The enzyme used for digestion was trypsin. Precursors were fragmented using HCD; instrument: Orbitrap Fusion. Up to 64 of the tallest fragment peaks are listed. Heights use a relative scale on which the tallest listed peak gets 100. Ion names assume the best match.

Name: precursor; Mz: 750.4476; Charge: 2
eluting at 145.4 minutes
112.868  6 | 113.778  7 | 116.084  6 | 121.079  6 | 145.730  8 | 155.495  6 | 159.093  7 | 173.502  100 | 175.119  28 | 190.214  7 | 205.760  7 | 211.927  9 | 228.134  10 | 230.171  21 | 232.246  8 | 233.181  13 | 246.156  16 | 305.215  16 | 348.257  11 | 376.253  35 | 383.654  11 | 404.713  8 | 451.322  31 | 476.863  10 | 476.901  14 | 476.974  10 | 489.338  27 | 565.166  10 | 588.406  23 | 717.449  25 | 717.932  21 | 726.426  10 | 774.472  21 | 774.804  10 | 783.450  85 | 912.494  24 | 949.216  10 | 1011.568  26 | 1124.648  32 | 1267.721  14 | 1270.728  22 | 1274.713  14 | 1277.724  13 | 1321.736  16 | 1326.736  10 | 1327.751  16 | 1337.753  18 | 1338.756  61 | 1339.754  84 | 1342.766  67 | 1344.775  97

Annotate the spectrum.
ion	m/z
y1 +R	175.119
y6	726.426
y7 +G	783.450
y8 +E	912.494
y9 +V	1011.568
y10 +L	1124.648
b1 +(tmtpro)-A	376.253
b2 +L	489.338
b3 +V	588.406
b4 +E	717.449
b5 +G	774.472
a1	348.257
cleaved tag	305.215

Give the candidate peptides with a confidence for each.
(tmtpro)-ALVEGPLNNLR (confidence 99%)

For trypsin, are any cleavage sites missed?
None present.